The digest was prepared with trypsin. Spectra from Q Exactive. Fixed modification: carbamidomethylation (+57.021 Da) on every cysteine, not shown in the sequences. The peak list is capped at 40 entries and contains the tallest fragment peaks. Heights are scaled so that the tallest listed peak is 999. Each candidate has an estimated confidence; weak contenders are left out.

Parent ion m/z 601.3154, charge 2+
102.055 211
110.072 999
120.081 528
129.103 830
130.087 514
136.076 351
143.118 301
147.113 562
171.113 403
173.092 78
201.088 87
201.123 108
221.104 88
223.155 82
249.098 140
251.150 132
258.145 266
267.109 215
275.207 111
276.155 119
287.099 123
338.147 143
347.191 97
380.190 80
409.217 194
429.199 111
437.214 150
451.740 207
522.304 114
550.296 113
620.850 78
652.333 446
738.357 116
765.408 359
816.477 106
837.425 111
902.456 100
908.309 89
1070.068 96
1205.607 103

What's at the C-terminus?
Lysine, written K.

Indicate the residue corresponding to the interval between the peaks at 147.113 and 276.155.
The match is glutamate (E): gap 129.042, residue mass 129.043.

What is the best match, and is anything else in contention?
#1 VAEHLGFTAEK	firm

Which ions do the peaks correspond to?
H immonium (110.072), y1-H2O (129.103), y1 (147.113), F immonium (120.081), y1-NH3 (130.087), y6 (652.333), b2 (171.113), y7 (765.408), a2 (143.118), y2-H2O (258.145), internal-EH (267.109), E immonium (102.055), y8²⁺ (451.740), a4 (409.217), b4 (437.214), internal-AEH (338.147), internal-EH-H2O (249.098), internal-HL (251.150), y2 (276.155), a5 (522.304), b5 (550.296), b8-H2O (837.425), y8 (902.456), y3 (347.191), internal-AE (201.088), internal-HL-CO (223.155), internal-EHL (380.190), internal-TA (173.092)

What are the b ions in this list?
b2, b4 and b5.

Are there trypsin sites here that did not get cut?
No, none.

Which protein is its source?
Transketolase (tkt, S6A4J8, Treponema pedis), residues 678 to 688.

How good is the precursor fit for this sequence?
m/z (calc) = 601.3142; error = +2.0 ppm.